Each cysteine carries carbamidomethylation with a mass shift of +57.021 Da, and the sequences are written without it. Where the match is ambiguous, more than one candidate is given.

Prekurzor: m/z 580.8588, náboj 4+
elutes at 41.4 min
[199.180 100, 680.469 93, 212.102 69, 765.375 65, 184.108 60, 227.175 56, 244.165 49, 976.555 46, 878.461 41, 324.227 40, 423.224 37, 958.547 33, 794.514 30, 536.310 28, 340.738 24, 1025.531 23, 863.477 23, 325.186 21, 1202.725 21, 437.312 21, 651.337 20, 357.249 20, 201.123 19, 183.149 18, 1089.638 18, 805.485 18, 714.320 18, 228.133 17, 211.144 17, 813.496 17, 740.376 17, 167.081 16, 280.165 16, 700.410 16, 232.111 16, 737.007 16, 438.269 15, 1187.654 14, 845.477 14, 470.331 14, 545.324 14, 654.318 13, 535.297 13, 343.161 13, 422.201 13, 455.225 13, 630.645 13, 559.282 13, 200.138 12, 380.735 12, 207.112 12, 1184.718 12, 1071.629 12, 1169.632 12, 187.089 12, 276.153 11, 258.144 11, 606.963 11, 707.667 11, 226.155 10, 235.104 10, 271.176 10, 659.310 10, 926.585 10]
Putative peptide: LLAGVTIAHGGVLPNINPILLPK
Match confidence: 90%
Calculated monoisotopic mass: 2319.4042 Da
Precursor error: +0.8 ppm
Explained intensity: 40%
Bond coverage: 8 of 22
Assignments:
[199.180 100 a2, 680.469 93 y6, 212.102 69 ?, 765.375 65 ?, 184.108 60 ?, 227.175 56 b2, 244.165 49 y2, 976.555 46 ?, 878.461 41 ?, 324.227 40 int PIL, 423.224 37 ?, 958.547 33 ?, 794.514 30 y7, 536.310 28 ?, 340.738 24 y6^2, 1025.531 23 ?, 863.477 23 ?, 325.186 21 int LPN, 1202.725 21 b13, 437.312 21 int PILL, 651.337 20 ?, 357.249 20 y3, 201.123 19 ?, 183.149 18 ?, 1089.638 18 b12, 805.485 18 ?, 714.320 18 ?, 228.133 17 int AGV, 211.144 17 ?, 813.496 17 ?, 740.376 17 ?, 167.081 16 ?, 280.165 16 ?, 700.410 16 ?, 232.111 16 ?, 737.007 16 ?, 438.269 15 int LPNI, 1187.654 14 ?, 845.477 14 ?, 470.331 14 y4, 545.324 14 b12^2, 654.318 13 ?, 535.297 13 ?, 343.161 13 ?, 422.201 13 ?, 455.225 13 ?, 630.645 13 ?, 559.282 13 ?, 200.138 12 ?, 380.735 12 ?, 207.112 12 ?, 1184.718 12 b13-18, 1071.629 12 b12-18, 1169.632 12 ?, 187.089 12 ?, 276.153 11 ?, 258.144 11 int GVT, 606.963 11 ?, 707.667 11 ?, 226.155 10 y2-18, 235.104 10 ?, 271.176 10 ?, 659.310 10 ?, 926.585 10 ?]

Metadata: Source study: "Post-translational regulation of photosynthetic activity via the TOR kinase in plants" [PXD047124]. The sample was obtained from Nicotiana benthamiana. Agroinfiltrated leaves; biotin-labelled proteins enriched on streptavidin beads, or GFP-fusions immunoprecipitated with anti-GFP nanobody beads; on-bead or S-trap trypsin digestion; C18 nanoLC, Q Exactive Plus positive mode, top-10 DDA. Recorded for this sample: material: leaf; treatment: vehicle (DMSO). The digestion used trypsin. Fragmentation method: HCD.